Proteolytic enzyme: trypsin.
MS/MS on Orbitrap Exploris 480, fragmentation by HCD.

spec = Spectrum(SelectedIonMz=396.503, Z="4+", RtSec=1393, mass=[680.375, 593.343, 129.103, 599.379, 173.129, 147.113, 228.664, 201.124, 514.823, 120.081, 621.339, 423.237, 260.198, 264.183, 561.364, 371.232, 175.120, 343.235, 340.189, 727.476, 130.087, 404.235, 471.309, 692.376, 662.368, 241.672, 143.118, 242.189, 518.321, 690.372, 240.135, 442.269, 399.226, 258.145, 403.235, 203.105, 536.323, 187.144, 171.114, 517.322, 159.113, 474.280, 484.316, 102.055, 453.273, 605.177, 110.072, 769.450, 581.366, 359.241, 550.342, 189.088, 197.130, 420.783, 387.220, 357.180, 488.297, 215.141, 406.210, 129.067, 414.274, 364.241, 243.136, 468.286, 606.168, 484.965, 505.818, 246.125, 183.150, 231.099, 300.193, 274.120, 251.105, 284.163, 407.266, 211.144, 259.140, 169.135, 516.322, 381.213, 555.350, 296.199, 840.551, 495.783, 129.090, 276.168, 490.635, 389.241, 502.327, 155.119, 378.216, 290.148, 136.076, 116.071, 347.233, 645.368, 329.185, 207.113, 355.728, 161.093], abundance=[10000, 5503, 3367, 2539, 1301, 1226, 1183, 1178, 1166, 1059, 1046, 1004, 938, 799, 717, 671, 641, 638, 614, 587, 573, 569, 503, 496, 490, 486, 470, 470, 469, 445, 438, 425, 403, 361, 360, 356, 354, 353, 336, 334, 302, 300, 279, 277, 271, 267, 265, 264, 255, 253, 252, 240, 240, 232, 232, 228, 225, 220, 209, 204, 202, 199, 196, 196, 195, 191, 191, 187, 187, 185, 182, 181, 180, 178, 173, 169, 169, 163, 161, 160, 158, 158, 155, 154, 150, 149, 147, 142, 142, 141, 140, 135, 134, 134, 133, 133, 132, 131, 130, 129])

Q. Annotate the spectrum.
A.
  147.113 y1 +K
  260.198 y2 +I
  389.241 y3 +E
  502.327 y4 +L
  599.379 y5 +P
  300.193 y5++
  727.476 y6 +K
  364.241 y6++
  840.551 y7 +L
  420.783 y7++
  471.309 y8++ +T
  514.823 y9++ +S
  550.342 y10++ +A
  490.635 y13+++ +KEI
  242.189 b2 +IK
  371.232 b3 +E
  484.316 b4 +I
  555.350 b5 +A
  129.103 y1-H2O
  130.087 y1-NH3
  581.366 y5-H2O
  355.728 y6-NH3++
  505.818 y9-H2O++
  343.235 a3
  340.189 internal PLE
  442.269 internal KEIA
  453.273 internal PLEI
  468.286 internal KPLE
  102.055 imm(E)

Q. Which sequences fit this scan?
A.
1) IKEIASTLKPLEIK	secure
Probably co-isolated: ISGLFTR (2+), giving y1 175.120, b2 201.124, b3 258.145, y2 276.168, y3 423.237, y4 536.323, y5 593.343, y6 680.375